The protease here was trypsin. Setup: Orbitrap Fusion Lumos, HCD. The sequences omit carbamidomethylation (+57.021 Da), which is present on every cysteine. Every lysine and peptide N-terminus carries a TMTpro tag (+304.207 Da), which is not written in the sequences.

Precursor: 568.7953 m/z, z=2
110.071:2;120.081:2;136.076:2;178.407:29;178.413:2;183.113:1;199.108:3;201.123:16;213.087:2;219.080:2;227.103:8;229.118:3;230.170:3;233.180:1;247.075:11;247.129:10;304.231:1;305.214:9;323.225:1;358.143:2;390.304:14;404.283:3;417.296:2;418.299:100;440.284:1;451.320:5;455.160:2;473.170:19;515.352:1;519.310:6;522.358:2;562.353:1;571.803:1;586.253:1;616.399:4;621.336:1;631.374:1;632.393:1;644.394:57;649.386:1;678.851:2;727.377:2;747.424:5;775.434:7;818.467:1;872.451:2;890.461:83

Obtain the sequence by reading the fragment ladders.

The precursor appears at m/z 568.7953 with charge 2+; its neutral mass is 1135.576 Da.

Series: b; read from: N-terminus; start: a proton (1.007):
b1 418.299: +417.292 = L/I with the terminal +304.21
b2 515.352: +97.053 = P
b3 644.394: +129.042 = E
b4 775.434: +131.040 = M
b5 890.461: +115.027 = D
Delta (MH+ - H2O - last b): 228.11 = tentatively D + L/I, or E + V, or M + P, order unknown

So far the sequence reads LPEMD<gap 228.11>, with masses in place of the unread parts. L stands for leucine or isoleucine, which have the same mass.

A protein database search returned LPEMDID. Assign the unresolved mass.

ID accounts for the 228.11 gap (calc. 228.111).
Peptide mass: 1135.576 Da (calculated).

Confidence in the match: good, 90%
Labelled peaks: y2 247.129, b1 418.299, b2 515.352, b3 644.394, b4 775.434, b5 890.461, y2-H2O 229.118, b5-H2O 872.451, a1 390.304, a3 616.399, internal-PE-CO 199.108, internal-MD-CO 219.080, internal-PE 227.103, internal-MD 247.075, internal-PEM 358.143, internal-PEMD 473.170, internal-PEMDI 586.253, cleaved tag 305.214